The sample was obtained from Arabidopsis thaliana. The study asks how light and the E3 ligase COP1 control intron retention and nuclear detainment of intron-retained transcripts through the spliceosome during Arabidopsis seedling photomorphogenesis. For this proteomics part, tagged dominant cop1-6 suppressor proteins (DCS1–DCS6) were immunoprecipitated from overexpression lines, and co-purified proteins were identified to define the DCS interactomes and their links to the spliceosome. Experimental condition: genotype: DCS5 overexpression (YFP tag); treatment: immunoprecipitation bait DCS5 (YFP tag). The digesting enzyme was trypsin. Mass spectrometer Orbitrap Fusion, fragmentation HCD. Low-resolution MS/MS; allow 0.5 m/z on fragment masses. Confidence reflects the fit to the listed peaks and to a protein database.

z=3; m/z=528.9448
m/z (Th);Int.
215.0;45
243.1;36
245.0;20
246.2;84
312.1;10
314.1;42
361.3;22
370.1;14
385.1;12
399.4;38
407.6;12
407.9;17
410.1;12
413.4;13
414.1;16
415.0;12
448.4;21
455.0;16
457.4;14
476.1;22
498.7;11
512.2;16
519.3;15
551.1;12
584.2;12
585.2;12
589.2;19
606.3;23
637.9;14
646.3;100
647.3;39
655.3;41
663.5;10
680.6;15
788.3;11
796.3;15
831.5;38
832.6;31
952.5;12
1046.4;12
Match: LEAILDVGQGLDDAR (prob. 0.99)
Chemical formula: C67H113N19O25; Theoretical neutral mass: 1583.8155 Da; Precursor mass error: -1.8 ppm; Explained intensity: 51%; Bond coverage: 8 of 14; Source protein: Sucrose-phosphate synthase 1 (SPS1, Q94BT0); Species: Arabidopsis thaliana; Observed mass: 1583.813 Da; Residues whose order the peaks leave open: L1-E2, I4-D6, G8-Q9, A14-R15
Peak assignments: 246.2 y2 +AR, 476.1 y4 +DD, 589.2 y5 +L, 646.3 y6 +G, 831.5 y8 +GQ, 243.1 b2 +LE, 314.1 b3 +A, 655.3 b6 +ILD, 498.7 b10 2+, 215.0 a2, 647.3 y6 M+1